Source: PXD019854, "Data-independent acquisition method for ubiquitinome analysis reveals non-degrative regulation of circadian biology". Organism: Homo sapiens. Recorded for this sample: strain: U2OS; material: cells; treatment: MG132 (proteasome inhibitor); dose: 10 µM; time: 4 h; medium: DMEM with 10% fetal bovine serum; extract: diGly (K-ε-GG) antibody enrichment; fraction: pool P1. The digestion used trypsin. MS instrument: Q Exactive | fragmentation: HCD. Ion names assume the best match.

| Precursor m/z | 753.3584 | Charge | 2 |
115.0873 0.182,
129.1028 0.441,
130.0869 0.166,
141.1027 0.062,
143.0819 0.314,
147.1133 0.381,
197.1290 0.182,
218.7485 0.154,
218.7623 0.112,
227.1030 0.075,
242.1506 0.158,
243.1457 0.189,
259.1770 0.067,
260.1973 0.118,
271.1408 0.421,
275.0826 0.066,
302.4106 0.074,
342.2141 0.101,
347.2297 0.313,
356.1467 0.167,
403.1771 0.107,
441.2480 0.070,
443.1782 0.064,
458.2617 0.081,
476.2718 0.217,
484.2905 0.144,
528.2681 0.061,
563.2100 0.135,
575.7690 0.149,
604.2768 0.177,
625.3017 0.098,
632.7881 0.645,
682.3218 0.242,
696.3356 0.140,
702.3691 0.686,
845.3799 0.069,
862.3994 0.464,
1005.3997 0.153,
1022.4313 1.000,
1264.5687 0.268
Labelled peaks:
  147.1133 y1 +K
  260.1973 y2 +L
  347.2297 y3 +S
  476.2718 y4 +E
  702.3691 y6 +PE
  862.3994 y7 +C[Carbamidomethyl]
  1022.4313 y8 +C[Carbamidomethyl]
  1264.5687 y9 +K[GG]
  632.7881 y9^2
  682.3218 y10^2 +V
  143.0819 b2 +AA
  242.1506 b3 +V
  484.2905 b4 +K[GG]
  129.1028 y1-18
  130.0869 y1-17
  458.2617 y4-18
  845.3799 y7-17
  1005.3997 y8-17
  115.0873 a2
  227.1030 PE internal
  342.2141 VK[GG] internal
  356.1467 PEE internal
  403.1771 K[GG]C[Carbamidomethyl] internal
  443.1782 PEES internal
  563.2100 K[GG]C[Carbamidomethyl]C[Carbamidomethyl] internal
Candidates, best first:
* AAVK[GG]C[Carbamidomethyl]C[Carbamidomethyl]PEESLK (very high)
Mods: a diglycine remnant of ubiquitin on K4, carbamidomethylation on C5 and carbamidomethylation on C6; Elemental formula: C61H104N18O22S2; Precursor mass error: +0.6 ppm; Matched intensity: 77%; Bonds covered: 9 of 11; From protein: Proteasome activator complex subunit 4 (PSME4, Q14997); Precursor neutral mass: 1504.702 Da